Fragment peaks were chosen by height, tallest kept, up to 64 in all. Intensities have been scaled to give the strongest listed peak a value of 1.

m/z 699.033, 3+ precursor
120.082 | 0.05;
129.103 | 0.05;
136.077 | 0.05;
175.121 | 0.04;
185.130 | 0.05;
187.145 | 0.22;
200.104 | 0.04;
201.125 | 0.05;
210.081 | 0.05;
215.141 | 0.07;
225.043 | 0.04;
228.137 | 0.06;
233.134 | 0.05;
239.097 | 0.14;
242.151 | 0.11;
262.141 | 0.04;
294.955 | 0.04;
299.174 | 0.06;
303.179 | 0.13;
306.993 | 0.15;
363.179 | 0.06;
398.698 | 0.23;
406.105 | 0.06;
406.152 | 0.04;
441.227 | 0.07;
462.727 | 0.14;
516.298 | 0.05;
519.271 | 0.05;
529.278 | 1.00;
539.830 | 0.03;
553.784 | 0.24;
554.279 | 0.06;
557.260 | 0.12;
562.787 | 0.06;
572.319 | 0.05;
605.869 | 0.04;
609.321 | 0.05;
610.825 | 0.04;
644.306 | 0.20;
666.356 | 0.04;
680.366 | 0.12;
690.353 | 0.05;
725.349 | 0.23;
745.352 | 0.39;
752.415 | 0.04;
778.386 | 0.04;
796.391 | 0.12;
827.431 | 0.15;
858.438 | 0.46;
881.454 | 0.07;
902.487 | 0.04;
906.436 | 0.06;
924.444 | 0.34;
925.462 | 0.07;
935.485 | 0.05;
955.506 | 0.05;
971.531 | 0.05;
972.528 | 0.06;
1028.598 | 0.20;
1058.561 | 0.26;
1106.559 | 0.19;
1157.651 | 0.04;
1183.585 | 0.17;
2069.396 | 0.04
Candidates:
- TPSSPSPAAQISLLTDPEQR: 0.98
Chemical formula: C89H147N25O33
Monoisotopic mass: 2094.0593 Da
Matched intensity: 56%
Bonds covered: 12 of 19
Source protein: Uncharacterized protein C16orf46 (C16orf46, Q6P387)
Species: Homo sapiens
Precursor neutral mass: 2094.077 Da
Order taken from the database: T1-S6, P7-A8, P17-E18
Fragment ions:
175.12  y_1
187.15  internal-LT-CO
200.10  internal-AQ
201.13  internal-IS
215.14  internal-LT
242.15  internal-QI
303.18  y_2
529.28  y_4
557.26  b_6
644.31  y_5
725.35  b_8
745.35  y_6
778.39  b_9-H2O
796.39  b_9
858.44  y_7
906.44  b_10-H2O
924.44  b_10
971.53  y_8
972.53  y_8+i
1058.56  y_9
1106.56  b_12-H2O

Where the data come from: Origin (species): Homo sapiens. MS2 fragmentation method: HCD.